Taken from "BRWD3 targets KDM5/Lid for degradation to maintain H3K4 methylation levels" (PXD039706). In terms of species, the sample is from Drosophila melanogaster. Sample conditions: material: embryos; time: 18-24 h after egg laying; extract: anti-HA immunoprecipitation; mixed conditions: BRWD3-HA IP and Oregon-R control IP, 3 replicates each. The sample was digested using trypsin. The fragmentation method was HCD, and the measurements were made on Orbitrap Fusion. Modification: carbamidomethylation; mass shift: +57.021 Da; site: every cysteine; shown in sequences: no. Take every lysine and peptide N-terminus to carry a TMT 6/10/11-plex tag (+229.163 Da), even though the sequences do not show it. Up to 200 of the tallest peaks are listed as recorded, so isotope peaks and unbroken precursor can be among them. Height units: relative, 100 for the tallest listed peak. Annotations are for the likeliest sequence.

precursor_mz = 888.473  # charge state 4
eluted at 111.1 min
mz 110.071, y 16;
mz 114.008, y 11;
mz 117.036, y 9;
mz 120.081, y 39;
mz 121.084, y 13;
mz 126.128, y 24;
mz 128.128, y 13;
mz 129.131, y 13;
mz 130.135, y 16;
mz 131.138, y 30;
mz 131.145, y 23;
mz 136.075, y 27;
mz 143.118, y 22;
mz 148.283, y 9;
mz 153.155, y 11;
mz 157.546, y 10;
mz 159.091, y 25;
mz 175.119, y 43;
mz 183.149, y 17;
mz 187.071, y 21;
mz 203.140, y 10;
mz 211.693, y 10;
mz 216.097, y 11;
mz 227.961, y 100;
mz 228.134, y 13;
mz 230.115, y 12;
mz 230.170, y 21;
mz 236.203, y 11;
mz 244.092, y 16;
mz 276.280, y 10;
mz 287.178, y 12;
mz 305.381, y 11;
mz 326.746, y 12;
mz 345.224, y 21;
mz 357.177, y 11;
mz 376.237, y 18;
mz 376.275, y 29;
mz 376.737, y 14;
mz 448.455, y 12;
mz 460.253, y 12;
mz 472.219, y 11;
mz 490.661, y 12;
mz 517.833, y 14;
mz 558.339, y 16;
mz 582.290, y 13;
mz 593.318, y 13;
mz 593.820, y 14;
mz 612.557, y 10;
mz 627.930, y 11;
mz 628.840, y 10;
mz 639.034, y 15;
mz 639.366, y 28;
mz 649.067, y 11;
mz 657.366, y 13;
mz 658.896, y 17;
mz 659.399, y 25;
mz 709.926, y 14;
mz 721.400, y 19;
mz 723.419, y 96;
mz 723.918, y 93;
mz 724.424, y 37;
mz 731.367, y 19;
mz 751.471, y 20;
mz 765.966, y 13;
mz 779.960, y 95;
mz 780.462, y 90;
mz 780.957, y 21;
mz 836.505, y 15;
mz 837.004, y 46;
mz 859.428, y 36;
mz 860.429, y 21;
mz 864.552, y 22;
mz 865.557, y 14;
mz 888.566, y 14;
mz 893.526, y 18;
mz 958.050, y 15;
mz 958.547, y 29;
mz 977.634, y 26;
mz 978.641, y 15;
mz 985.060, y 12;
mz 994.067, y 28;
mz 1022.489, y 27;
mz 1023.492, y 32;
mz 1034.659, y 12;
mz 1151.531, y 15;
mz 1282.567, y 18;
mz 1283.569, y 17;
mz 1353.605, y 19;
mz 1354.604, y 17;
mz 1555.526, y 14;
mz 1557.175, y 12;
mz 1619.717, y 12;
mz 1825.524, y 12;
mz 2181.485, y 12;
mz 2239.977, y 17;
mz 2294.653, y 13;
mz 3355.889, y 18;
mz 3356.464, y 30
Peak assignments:
- 175.119: y1 +R
- 345.224: y3 +VA
- 460.253: y4 +D
- 731.367: y7 +AAE
- 859.428: y9 +GA
- 1022.489: y10 +Y
- 1151.531: y11 +E
- 1282.567: y12 +M
- 1353.605: y13 +A
- 751.471: b5
- 376.237: b5++
- 864.552: b6 +I
- 977.634: b7 +I
- 1034.659: b8 +G
- 517.833: b8++
- 658.896: b12++
- 723.419: b13++ +E
- 779.960: b14++ +L
- 836.505: b15++ +I
- 893.526: b16++ +N
- 958.050: b17++ +E
- 357.177: y7-H2O++
- 985.060: b18-NH3++
- 110.071: immonium H
- 136.075: immonium Y
- 230.170: tag ion
- 126.128: reporter
- 128.128: reporter
- 129.131: reporter
- 130.135: reporter
- 131.138: reporter
- 131.145: reporter
- 376.737: b5++ M+1
- 659.399: b12++ M+1
- 723.918: b13++ M+1
- 724.424: b13++ M+2
- 780.462: b14++ M+1
- 780.957: b14++ M+2
- 860.429: y9 M+1
- 865.557: b6 M+1
- 958.547: b17++ M+1
- 978.641: b7 M+1
- 1023.492: y10 M+1
- 1283.569: y12 M+1
- 1354.604: y13 M+1
Rank 1: ILGTHIIGPGAGELINEAVLAMEYGAAAEDVAR
Match confidence: high, 99%
Modifications: only the fixed ones | Formula: C154[13C]4H257N40[15N]O49S | Monoisotopic mass: 3549.8704 Da | Bonds covered: 19 of 32 | From protein: Dihydrolipoyl dehydrogenase (Dld, Q9VVL7) | Stretches of unproven order: I1-H5, P9-G12, A18-L20, G25-A26, A27-E29, V31-A32